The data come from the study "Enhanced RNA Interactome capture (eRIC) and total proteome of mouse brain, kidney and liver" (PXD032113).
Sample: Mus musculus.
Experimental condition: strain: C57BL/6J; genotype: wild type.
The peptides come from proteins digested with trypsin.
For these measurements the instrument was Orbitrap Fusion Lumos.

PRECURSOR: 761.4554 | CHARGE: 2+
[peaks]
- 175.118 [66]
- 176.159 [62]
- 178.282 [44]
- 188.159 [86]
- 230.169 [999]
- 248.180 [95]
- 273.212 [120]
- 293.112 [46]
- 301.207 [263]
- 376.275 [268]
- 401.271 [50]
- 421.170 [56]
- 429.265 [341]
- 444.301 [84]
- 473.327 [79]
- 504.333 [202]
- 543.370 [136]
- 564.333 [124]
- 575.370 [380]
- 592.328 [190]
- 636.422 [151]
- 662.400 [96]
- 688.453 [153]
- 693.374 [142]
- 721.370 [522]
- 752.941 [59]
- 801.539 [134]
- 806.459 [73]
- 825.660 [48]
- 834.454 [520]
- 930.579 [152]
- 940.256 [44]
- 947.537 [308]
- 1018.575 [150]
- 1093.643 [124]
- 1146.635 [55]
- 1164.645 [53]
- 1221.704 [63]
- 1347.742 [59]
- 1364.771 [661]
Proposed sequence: (tmt)-AQYELIAQK(tmt) (prob. 50%); or (tmt)-AQYEIIAQK(tmt) (prob. 50%)
The sequence fits with Ile and with Leu.
Observed mass: 1520.896 Da
Interpreted peaks under the best match:
ion	m/z
cleaved tag	230.17
a1	273.21
internal YE	293.11
b1	301.21
y1	376.28
y5^2	401.27
internal QYE	421.17
b2	429.27
y2	504.33
a3	564.33
y3	575.37
b3	592.33
y4	688.45
a4	693.37
b4	721.37
parent-17^2	752.94
y5	801.54
a5	806.46
b5	834.45
y6	930.58
b6	947.54
b7	1018.58
y7	1093.64
b8	1146.64
y8	1221.70